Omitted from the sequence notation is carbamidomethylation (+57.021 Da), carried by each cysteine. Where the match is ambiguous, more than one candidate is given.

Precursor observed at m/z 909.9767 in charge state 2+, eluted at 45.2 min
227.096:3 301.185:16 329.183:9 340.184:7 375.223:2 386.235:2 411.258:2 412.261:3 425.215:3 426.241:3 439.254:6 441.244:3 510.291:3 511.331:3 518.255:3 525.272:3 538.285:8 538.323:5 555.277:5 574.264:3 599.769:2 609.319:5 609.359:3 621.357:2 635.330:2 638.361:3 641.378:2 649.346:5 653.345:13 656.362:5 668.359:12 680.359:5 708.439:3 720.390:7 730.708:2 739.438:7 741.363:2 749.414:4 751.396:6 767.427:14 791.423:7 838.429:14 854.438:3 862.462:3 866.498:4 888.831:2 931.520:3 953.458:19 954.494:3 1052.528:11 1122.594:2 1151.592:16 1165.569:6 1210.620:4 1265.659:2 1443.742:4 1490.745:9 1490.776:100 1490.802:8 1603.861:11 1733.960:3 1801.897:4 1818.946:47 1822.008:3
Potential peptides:
#1 SAGLPELVVDSAAAYVEK	99%
Modified residues: none; Mass error: -1.2 ppm; Matched intensity: 74%; Bond coverage: 13 of 17; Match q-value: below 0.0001; Source protein: protein O-GlcNAc transferase (CCNA_01164, A0A0H3C799); Location: 542-559; Taxon: Caulobacter vibrioides; Residues the ladder does not order: S1-G3, V16-K18
Assignments: 375.223 (y3), 538.285 (y4), 609.319 (y5), 680.359 (y6), 751.396 (y7), 838.429 (y8), 953.458 (y9), 1052.528 (y10), 1151.592 (y11), 1490.776 (y14), 1603.861 (y15), 329.183 (b4), 426.241 (b5), 555.277 (b6), 668.359 (b7), 767.427 (b8), 866.498 (b9), 1210.620 (b13), 518.255 (y10-NH3++), 749.414 (b8-H2O), 301.185 (a4), 739.438 (a8), 1818.946 (parent), 340.184 (internal LPE), 439.254 (internal PELV), 538.323 (internal PELVV), 653.345 (internal PELVVD)

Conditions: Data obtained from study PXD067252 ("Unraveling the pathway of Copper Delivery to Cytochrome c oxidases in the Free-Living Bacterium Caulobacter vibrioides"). The sample under study is from Caulobacter vibrioides NA1000. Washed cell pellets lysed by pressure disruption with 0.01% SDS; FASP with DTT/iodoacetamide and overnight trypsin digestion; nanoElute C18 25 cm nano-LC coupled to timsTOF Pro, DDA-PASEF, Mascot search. Sample conditions: strain: NA1000; material: whole cells. Digestion was done with trypsin. Mass spectrometer: timsTOF Pro.